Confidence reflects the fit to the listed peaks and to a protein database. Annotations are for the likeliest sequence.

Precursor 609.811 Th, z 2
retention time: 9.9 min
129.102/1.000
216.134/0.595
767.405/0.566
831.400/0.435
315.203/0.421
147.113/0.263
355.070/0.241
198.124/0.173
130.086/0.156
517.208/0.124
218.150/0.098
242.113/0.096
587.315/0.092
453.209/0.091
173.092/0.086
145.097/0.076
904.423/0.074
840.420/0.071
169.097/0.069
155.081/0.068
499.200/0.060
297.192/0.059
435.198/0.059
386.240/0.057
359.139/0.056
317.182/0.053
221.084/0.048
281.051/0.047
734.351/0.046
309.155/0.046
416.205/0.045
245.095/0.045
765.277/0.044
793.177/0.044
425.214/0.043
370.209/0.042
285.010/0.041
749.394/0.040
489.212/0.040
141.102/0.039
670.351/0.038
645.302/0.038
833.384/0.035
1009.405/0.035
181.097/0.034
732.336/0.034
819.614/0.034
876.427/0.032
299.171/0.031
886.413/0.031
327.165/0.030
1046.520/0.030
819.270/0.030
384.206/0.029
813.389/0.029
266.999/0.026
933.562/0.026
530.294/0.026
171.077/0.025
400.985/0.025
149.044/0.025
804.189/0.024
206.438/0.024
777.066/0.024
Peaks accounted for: [(129.102, "y1-H2O"), (767.405, "y9-CH4SO"), (831.400, "y9"), (315.203, "y3"), (147.113, "y1"), (130.086, "y1-NH3"), (517.208, "internal PM(+15.99)GGSA"), (218.150, "y2"), (242.113, "b3-H2O"), (587.315, "y7"), (173.092, "b2"), (145.097, "a2"), (904.423, "b10"), (840.420, "b10-CH4SO"), (155.081, "b2-H2O"), (297.192, "y3-H2O"), (386.240, "y4"), (359.139, "internal PM(+15.99)GG"), (317.182, "internal TSK"), (734.351, "y8"), (416.205, "y9++"), (370.209, "b4-H2O"), (670.351, "y8-CH4SO"), (833.384, "b9"), (876.427, "a10"), (299.171, "internal TSK-H2O"), (886.413, "b10-H2O"), (327.165, "internal SAPA"), (384.206, "y9-CH4SO++"), (813.389, "y9-H2O"), (530.294, "y6")]
Assignment: ATSKPM(+15.99)GGSAPAK
Probability: 99%
Chemical formula: C50H87N15O18S | Monoisotopic mass: 1217.6074 Da | Matched intensity: 66% | Bonds covered: 9 of 12 | Protein: Cytoskeleton-associated protein 5 (CKAP5, Q14008) | Position in protein: 1090-1102 | Organism: Homo sapiens | Precursor neutral mass: 1217.607 Da | Order not fixed by the main ion series: A1-T2, S3-K4, G8-S9

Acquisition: Sampled organism(s): Homo sapiens. The sample: clinical group: histologically normal; time: adult; material: frontal cortex; extract: SDS-PAGE gel protein fractionation; method: gel fractionation, LTQ Orbitrap Elite; fraction: 03. Proteins were digested with trypsin. How were the ions fragmented? By HCD.